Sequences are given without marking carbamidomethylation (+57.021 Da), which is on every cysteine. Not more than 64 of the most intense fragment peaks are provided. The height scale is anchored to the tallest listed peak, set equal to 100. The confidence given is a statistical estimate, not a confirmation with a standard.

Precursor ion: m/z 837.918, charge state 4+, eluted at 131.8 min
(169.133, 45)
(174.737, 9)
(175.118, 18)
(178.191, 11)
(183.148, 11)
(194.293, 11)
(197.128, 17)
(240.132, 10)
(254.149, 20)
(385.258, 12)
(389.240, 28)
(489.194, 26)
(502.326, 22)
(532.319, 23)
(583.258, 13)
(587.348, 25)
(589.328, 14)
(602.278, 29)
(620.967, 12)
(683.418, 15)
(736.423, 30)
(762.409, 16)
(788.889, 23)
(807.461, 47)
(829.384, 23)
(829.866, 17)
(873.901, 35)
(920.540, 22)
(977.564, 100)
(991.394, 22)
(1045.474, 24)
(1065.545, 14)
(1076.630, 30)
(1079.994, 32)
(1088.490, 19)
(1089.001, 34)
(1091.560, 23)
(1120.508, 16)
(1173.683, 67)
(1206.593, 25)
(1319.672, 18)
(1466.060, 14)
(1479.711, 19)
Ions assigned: 389.240 y3 +LEK, 502.326 y4 +I, 736.423 y6 +AY, 807.461 y7 +A, 920.540 y8 +L, 977.564 y9 +G, 1076.630 y10 +V, 1173.683 y11 +P, 587.348 y11++, 489.194 b4, 602.278 b5 +I, 873.901 b16++, 1088.490 b20++, 829.384 b15-H2O++, 829.866 b15-NH3++, 1079.994 b20-NH3++, 169.133 internal PV-CO, 197.128 internal PV, 254.149 internal PVG, 1089.001 b20++ 13C
Possible peptides:
- GYMHIQCTKPDTVGSALNDSPVGLAAYILEK - highly likely, 90%
Formula: C147H234N38O47S2
Theoretical neutral mass: 3347.6530 Da
Share of listed intensity explained: 64%
From protein: Epoxide hydrolase 1 (EPHX1, P07099)
Protein positions: 298-328
Protein's organism: Homo sapiens
Cleavage: one end was not made by the enzyme
Order not shown by the fragments: G1-H4, Q6-A16, L17-S20, A26-Y27, L29-K31

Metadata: The sample under study is from Homo sapiens. Sample details: material: retinal pigment epithelium, organelle-enriched fraction; clinical group: early AMD (Minnesota Grading System stage 2). Protease: trypsin. Acquisition instrument: Orbitrap Fusion Lumos.